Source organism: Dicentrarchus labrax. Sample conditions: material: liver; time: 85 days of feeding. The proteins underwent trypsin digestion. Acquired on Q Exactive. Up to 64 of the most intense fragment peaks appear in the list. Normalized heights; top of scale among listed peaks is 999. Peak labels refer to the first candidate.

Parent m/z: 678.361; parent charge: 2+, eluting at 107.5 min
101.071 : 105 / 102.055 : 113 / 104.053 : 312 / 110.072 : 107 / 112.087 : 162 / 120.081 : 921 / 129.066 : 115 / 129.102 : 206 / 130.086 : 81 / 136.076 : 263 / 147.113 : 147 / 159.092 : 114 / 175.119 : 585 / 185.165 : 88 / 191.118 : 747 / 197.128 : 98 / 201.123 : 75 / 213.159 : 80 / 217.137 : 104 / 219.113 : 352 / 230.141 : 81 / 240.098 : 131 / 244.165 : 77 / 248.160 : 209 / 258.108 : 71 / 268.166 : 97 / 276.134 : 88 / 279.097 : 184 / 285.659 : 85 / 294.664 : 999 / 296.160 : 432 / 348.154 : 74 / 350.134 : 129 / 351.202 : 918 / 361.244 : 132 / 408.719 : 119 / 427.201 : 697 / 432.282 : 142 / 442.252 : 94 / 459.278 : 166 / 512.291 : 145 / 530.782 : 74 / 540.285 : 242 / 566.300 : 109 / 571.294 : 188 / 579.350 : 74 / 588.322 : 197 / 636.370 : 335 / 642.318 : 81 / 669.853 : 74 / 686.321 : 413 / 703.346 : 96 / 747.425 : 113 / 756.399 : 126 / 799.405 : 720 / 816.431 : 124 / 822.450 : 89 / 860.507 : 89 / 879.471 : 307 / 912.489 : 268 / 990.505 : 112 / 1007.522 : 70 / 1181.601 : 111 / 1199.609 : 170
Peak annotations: 101.07 = Q immonium; 102.06 = E immonium; 104.05 = M immonium; 112.09 = R-NH3 immonium; 175.12 = y1; 197.13 = a2; 268.17 = a3; 296.16 = b3; 408.72 = y6 2+; 427.20 = b4; 442.25 = y3-NH3; 459.28 = y3; 512.29 = a5; 530.78 = y8 2+; 540.29 = b5; 566.30 = y9 2+; 571.29 = y4-NH3; 588.32 = y4; 686.32 = y5-NH3; 703.35 = y5; 799.41 = y6-NH3; 816.43 = y6; 912.49 = y7-NH3; 1181.60 = b10
ID: (pyro)-QLAMILDEQRR - near certain, 99%
Modified residues: cyclisation to pyroglutamate on the N-terminus | Formula: C57H98N18O18S | Theoretical neutral mass: 1354.7027 Da | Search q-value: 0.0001 | Source protein: Lectin, mannose-binding, 1 (lman1, A0A8C4H2J1) | Position in protein: 347-357 | Measured neutral mass: 1354.707 Da | Residues whose order the peaks leave open: Q1-L2, Q9-R10
Apparently also in the isolation window: AFEQGWGFALTK, 2+, precursor 677.84. Ions: 147.11 = y1; 219.11 = b2; 248.16 = y2; 348.15 = b3; 361.24 = y3; 432.28 = y4; 579.35 = y5; 636.37 = y6; 822.45 = y7; 879.47 = y8